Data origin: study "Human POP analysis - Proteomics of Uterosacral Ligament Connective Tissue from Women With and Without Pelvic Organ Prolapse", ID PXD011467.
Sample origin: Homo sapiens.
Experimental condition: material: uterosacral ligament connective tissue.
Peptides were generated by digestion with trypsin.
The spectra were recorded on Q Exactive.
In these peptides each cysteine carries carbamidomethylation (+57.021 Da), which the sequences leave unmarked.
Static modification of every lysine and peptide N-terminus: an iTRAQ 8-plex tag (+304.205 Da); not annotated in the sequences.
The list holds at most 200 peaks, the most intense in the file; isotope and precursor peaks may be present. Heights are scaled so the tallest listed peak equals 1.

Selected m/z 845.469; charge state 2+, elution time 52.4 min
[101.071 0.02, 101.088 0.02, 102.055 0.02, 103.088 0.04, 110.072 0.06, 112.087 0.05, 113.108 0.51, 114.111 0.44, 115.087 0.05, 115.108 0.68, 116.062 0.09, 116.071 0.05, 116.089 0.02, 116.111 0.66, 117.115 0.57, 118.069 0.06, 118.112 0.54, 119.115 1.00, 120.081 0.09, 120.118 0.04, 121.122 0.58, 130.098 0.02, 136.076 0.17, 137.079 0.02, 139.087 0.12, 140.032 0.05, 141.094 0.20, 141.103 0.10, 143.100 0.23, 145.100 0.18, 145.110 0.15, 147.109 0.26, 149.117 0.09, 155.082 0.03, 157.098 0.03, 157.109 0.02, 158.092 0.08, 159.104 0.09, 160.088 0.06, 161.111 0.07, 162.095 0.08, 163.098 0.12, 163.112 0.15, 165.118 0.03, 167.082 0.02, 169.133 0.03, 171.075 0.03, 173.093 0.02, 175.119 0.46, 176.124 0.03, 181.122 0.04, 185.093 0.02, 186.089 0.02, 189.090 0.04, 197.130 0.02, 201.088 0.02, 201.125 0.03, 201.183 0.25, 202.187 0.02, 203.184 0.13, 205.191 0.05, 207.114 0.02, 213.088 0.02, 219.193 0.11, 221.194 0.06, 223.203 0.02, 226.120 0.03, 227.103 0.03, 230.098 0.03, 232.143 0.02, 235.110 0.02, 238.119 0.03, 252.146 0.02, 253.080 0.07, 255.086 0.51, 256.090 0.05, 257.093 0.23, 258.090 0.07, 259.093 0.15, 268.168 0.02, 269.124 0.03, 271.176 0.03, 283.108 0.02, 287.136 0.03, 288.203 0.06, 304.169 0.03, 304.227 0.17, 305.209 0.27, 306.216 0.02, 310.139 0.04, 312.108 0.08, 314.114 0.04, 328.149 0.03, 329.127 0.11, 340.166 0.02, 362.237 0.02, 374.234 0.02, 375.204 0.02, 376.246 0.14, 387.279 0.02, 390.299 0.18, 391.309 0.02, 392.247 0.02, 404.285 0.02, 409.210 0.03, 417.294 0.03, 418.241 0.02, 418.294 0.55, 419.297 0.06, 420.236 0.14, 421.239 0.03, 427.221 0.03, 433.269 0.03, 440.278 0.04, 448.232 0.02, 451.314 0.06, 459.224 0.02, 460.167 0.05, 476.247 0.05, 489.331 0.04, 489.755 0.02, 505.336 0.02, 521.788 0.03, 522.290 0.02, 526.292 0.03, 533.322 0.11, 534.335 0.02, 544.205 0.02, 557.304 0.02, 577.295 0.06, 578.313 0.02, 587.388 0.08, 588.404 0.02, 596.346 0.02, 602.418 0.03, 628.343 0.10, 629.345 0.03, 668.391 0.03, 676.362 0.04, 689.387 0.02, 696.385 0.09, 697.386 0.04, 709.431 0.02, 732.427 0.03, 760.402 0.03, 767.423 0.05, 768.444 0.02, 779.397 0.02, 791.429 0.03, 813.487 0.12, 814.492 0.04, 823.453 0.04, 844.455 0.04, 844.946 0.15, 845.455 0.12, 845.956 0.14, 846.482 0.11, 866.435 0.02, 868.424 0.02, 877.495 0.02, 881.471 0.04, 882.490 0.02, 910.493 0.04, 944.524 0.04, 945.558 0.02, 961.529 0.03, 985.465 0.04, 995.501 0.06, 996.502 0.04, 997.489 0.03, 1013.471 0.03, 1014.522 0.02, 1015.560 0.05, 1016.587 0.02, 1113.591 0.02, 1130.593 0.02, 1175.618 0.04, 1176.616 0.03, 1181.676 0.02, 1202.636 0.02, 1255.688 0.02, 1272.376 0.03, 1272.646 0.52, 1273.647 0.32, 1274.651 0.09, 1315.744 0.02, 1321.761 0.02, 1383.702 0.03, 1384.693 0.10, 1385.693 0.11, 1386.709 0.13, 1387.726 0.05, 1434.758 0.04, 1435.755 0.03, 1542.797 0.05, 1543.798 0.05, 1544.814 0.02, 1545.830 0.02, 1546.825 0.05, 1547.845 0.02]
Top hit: IPCAMPETVVIR
Posterior probability: 99%
Formula: C67[13C]7H128N19[15N]O20S2; Cleavages seen: 7 of 11; Protein match: Ankyrin-1 (ANK1, P16157); Precursor neutral mass: 1688.923 Da; Order not shown by the fragments: P2-C3, P6-E7, T8-V10
Assignments: 102.055 is imm(E), 112.087 is imm(R-17), 113.108 is tag reporter, 114.111 is tag reporter, 115.108 is tag reporter, 116.111 is tag reporter, 117.115 is tag reporter, 118.112 is tag reporter, 119.115 is tag reporter, 120.118 is tag reporter, 121.122 is tag reporter, 157.109 is y1-18, 158.092 is y1-17, 175.119 is y1, 176.124 is y1 M+1, 271.176 is y2-17, 288.203 is y2, 310.139 is int. PET-18, 328.149 is int. PET, 329.127 is int. PCA, 390.299 is a1, 418.294 is b1, 419.297 is b1 M+1, 427.221 is int. PETV, 460.167 is int. PCAM, 526.292 is int. PETVV, 587.388 is y5, 813.487 is y7, 814.492 is y7 M+1, 944.524 is y8, 1015.560 is y9, 1272.646 is y11, 1273.647 is y11 M+1, 1274.651 is y11 M+2
Probably co-isolated: DLYANNVLSGGTTMYPGIADR, 3+, precursor 844.76. Ions: 533.322 is b2, 628.343 is y6, 696.385 is b3, 767.423 is b4, 881.471 is b5